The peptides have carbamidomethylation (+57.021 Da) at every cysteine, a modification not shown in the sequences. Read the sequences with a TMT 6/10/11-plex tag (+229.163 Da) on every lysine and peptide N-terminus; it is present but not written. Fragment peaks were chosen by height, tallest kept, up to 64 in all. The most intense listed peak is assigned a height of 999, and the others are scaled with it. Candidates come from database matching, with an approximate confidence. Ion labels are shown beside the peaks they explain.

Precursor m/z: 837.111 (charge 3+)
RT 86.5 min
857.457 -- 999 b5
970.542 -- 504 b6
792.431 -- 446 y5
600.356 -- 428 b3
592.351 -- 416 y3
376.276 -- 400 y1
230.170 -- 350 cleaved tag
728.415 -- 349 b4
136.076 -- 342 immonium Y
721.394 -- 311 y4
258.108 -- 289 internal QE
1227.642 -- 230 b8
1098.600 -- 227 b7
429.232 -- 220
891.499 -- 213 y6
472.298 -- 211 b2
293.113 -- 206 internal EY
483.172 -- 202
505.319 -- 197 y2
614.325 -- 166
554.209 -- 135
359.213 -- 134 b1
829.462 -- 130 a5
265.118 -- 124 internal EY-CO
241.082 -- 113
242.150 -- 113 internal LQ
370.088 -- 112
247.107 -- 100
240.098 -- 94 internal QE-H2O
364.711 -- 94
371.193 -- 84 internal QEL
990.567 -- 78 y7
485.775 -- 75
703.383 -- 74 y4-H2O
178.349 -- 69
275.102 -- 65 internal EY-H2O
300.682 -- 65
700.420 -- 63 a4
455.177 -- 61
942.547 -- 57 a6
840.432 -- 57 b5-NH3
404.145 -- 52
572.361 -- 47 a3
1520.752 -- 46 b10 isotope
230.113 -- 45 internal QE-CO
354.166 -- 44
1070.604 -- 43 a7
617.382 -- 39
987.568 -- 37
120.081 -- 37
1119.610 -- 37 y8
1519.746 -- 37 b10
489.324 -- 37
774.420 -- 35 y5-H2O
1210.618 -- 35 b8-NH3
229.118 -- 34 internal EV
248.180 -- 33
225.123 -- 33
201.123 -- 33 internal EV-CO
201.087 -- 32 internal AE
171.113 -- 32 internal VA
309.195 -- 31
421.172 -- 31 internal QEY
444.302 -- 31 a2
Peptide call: ELQQELQEYEVVAESEK
Probability: 90%
Mods: only the fixed ones; Elemental formula: C104[13C]8H179N23[15N]2O39; Backbone bonds with an ion: 16 of 16; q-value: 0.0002; Source protein: Synapse-associated protein 1 (Syap1, Q9D5V6); Protein's organism: Mus musculus; Stretches of unproven order: none

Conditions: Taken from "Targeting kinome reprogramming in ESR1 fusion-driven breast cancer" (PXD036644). Species in the dataset: Homo sapiens and Mus musculus. Protease: trypsin. Spectra were acquired by HCD fragmentation; the instrument was LTQ Orbitrap.